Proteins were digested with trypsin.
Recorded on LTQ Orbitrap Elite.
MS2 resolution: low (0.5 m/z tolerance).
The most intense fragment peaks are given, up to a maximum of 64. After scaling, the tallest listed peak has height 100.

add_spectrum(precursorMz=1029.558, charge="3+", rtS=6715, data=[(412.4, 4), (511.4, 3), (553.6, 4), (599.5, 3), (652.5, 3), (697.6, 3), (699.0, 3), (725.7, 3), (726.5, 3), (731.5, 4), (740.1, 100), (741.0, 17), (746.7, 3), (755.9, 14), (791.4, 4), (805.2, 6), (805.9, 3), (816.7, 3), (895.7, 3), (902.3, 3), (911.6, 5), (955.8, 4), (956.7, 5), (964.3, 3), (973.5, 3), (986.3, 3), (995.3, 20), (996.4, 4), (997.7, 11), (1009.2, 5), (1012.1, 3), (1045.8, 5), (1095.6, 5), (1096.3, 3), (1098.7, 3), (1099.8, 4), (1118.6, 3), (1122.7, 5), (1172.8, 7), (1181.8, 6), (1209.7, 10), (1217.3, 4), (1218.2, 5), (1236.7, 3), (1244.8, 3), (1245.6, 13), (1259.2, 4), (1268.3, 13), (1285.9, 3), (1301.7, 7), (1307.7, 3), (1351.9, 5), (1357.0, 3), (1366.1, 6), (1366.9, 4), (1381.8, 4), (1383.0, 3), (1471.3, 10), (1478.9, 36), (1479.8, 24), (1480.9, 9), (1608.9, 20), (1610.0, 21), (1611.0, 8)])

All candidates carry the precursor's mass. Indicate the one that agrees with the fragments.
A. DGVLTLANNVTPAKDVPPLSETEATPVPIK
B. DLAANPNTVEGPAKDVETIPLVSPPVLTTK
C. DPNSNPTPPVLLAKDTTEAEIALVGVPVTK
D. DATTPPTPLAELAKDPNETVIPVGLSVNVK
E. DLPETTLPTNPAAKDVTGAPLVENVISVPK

A; DGVLTLANNVTPAKDVPPLSETEATPVPIK.

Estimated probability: 0.99
Interpreted peaks: y5 553.6; b6 599.5; b7-18 652.5; y7 725.7; y14^2 740.1; b15^2 755.9; b16^2 805.2; y9 955.8; y19^2 995.3; b10 997.7; y20^2 1045.8; b11 1098.7; b23^2 1181.8; b24^2 1217.3; y24^2 1244.8; y26^2 1351.9; y13 1381.8; y13+i 1383.0; b29^2 1471.3; y14 1478.9; y14+i 1479.8; b16 1608.9; b16+i 1610.0